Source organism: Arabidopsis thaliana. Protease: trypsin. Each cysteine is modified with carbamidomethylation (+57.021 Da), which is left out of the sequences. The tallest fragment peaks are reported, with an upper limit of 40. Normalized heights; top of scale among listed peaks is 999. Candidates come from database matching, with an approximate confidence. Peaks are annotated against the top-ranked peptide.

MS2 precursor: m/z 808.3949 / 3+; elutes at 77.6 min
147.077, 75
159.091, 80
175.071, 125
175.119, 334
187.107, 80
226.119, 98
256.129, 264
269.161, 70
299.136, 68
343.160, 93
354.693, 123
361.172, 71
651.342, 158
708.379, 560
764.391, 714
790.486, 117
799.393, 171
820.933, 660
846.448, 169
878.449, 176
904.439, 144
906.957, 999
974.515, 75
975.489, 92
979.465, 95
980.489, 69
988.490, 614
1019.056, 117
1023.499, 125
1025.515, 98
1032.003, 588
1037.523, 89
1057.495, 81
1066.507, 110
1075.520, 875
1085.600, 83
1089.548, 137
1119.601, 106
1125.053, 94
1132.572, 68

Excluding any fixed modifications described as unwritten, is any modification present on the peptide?
None to report.

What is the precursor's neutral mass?
In daltons, 2422.163, from (m/z − 1.00728) × 3.

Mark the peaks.
- 175.119: y1
- 904.439: y8
- 651.342: y11++
- 764.391: y13++
- 820.933: y14++
- 878.449: y15++
- 906.957: y16++
- 988.490: y17++
- 1032.003: y18++
- 1075.520: y19++
- 175.071: b2
- 361.172: b4
- 1023.499: y18-NH3++
- 1066.507: y19-H2O++
- 256.129: b3-H2O
- 343.160: b4-H2O
- 147.077: a2
- 187.107: SV internal

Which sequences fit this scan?
SSVSSYGDLPELQRPETSSLDR
ID confidence: almost certain
Lower-ranked matches: none

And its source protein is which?
Regulator of Vps4 activity in the MVB pathway protein (AXX17_At1g35110, A0A178W8M7), residues 547 to 568 (not unique: other genes encoding it, 1).

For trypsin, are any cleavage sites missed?
None were missed.